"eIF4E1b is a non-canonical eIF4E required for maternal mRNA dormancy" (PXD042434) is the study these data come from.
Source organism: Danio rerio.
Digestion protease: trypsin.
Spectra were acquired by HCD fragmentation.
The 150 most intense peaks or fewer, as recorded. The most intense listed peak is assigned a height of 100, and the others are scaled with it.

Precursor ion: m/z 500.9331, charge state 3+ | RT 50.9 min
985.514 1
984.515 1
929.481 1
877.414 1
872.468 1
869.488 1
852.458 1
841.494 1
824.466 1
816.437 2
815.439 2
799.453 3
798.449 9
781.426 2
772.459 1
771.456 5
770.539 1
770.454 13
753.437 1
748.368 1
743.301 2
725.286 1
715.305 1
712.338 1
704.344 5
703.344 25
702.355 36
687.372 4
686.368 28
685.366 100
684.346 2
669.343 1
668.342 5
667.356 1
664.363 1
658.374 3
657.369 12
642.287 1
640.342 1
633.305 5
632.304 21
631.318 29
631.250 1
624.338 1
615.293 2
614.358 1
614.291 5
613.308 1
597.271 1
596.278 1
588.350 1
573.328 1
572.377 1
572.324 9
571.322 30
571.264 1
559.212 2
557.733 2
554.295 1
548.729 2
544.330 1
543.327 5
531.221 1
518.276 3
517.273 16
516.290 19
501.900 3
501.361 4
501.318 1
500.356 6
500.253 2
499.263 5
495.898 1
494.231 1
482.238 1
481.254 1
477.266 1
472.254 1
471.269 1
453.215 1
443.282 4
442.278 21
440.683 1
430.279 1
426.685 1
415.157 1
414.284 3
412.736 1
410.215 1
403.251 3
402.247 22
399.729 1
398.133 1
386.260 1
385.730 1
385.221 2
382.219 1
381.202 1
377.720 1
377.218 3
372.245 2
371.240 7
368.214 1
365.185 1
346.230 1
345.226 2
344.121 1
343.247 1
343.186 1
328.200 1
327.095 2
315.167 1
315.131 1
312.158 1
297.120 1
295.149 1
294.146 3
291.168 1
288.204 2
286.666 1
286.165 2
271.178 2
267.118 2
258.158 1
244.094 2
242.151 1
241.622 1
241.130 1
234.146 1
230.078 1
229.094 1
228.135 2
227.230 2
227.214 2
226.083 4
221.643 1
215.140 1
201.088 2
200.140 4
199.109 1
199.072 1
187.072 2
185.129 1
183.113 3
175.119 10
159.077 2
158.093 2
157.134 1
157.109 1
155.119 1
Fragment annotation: {"175.119": "y1 +R", "288.204": "y2 +I", "345.226": "y3 +G", "402.247": "y4 +G", "516.290": "y5 +N", "631.318": "y6 +D", "702.355": "y7 +A", "815.439": "y8 +I", "929.481": "y9 +N", "258.158": "b2 +RT", "371.240": "b3 +L", "442.278": "b4 +A", "221.643": "b4²⁺", "571.322": "b5 +E", "286.165": "b5²⁺", "685.366": "b6 +N", "343.186": "b6²⁺", "798.449": "b7 +I", "399.729": "b7²⁺", "869.488": "b8 +A", "984.515": "b9 +D", "157.109": "y1-H2O", "158.093": "y1-NH3", "271.178": "y2-NH3", "328.200": "y3-NH3", "385.221": "y4-NH3", "499.263": "y5-NH3", "613.308": "y6-H2O", "614.291": "y6-NH3", "684.346": "y7-H2O", "241.130": "b2-NH3", "554.295": "b5-NH3", "667.356": "b6-H2O", "668.342": "b6-NH3", "781.426": "b7-NH3", "852.458": "b8-NH3", "343.247": "a3", "414.284": "a4", "543.327": "a5", "657.369": "a6", "770.454": "a7", "841.494": "a8", "157.134": "internal LA-CO", "159.077": "internal AD-CO", "185.129": "internal LA", "187.072": "internal AD", "200.140": "internal NI-CO", "201.088": "internal AE", "215.140": "internal TL", "226.083": "internal EN-H2O", "228.135": "internal NI", "229.094": "internal NGG", "230.078": "internal DN", "244.094": "internal EN", "297.120": "internal AEN-H2O", "315.131": "internal AEN", "344.121": "internal DNGG", "286.666": "b5²⁺ isotope", "346.230": "y3 isotope", "372.245": "b3 isotope", "403.251": "y4 isotope", "443.282": "b4 isotope", "544.330": "a5 isotope", "572.324": "b5 isotope", "573.328": "b5 2nd isotope", "615.293": "y6-NH3 isotope", "658.374": "a6 isotope", "669.343": "b6-NH3 isotope", "686.368": "b6 isotope", "687.372": "b6 2nd isotope", "771.456": "a7 isotope", "772.459": "a7 2nd isotope", "799.453": "b7 isotope", "816.437": "y8 isotope", "985.514": "b9 isotope"}
Best hit: RTLAENIADNGGIR isolated at M+1
Confidence in the match: 90%
Lower-ranked matches: none in contention
PTMs: none
Elemental formula: C61H106N22O22
Intensity explained: 74%
Protein match: Phosphate-regulating neutral endopeptidase PHEX isoform X1 (phex, A0AC58IPQ3)
Residues: 634-647